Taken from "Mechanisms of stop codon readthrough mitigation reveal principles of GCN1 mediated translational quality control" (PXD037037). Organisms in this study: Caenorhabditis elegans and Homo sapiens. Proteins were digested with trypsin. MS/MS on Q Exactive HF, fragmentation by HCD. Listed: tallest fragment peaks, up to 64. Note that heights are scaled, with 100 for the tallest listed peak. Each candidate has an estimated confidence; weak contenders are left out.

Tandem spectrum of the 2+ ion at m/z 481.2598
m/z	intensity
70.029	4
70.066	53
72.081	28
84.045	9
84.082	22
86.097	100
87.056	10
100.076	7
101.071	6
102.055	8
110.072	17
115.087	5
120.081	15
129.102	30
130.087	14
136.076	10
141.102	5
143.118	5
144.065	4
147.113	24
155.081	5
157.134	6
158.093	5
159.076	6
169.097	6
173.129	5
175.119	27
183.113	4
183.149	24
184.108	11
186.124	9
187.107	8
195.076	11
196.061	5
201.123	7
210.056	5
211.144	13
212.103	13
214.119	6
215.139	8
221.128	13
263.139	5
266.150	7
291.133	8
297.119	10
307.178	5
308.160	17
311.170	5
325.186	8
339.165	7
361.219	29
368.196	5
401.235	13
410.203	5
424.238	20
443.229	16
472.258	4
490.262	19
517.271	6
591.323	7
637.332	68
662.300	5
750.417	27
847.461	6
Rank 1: NPLFEK(+58.01)R
P(correct): 75%
Could also be: anything else (25%)
Matched peaks: [(175.119, "y1"), (361.219, "y2"), (490.262, "y3"), (637.332, "y4"), (750.417, "y5"), (847.461, "y6"), (424.238, "y6²⁺"), (212.103, "b2"), (325.186, "b3"), (472.258, "b4"), (158.093, "y1-NH3"), (195.076, "b2-NH3"), (307.178, "b3-H2O"), (308.160, "b3-NH3"), (87.056, "a1"), (184.108, "a2"), (183.149, "int PL-CO"), (211.144, "int PL"), (70.066, "imm. P"), (84.045, "imm. E-H2O"), (86.097, "imm. L/I"), (102.055, "imm. E"), (120.081, "imm. F")]